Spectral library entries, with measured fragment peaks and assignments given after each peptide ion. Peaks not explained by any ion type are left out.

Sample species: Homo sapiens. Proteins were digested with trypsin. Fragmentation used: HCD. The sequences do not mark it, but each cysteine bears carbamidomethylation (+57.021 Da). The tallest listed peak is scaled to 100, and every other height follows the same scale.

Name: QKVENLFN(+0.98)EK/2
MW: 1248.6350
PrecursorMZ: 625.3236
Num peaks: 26
101.071 6 a1
102.055 17 imm E
120.081 23 imm F
129.102 100 y1-H2O
130.086 24 y1-NH3
147.112 45 y1
201.123 11 int(VE-CO)
229.117 7 int(VE)
239.150 33 b2-H2O
240.133 43 b2-NH3
258.144 34 y2-H2O
276.155 37 y2
339.201 12 b3-NH3
356.228 6 b3
391.179 13 y3
468.243 8 b4-NH3
538.248 16 y4
561.296 4 y9^2+
616.317 53 p-H2O^2+
616.814 64 p-NH3^2+
651.332 10 y5
765.373 13 y6
894.420 24 y7
956.480 11 b8-H2O
993.485 26 y8
1086.509 4 b9-NH3
How sure: 99%

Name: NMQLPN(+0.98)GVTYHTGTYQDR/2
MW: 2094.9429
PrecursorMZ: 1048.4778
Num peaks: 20
175.118 10 y1
214.154 7 int(QL-CO)
218.095 6 a2
242.149 12 int(QL)
244.092 5 int(QD)
246.090 26 b2
260.104 4 int(MQ)
357.123 7 b3-NH3
374.147 100 b3
487.232 21 b4
739.339 23 y6
805.362 68 y14^2+
840.375 8 y7
977.441 13 y8
1241.540 24 y10
1397.641 44 y12
1512.665 21 y13
1592.697 22 y14-NH3
1609.726 100 y14
1722.788 9 y15
How sure: 99%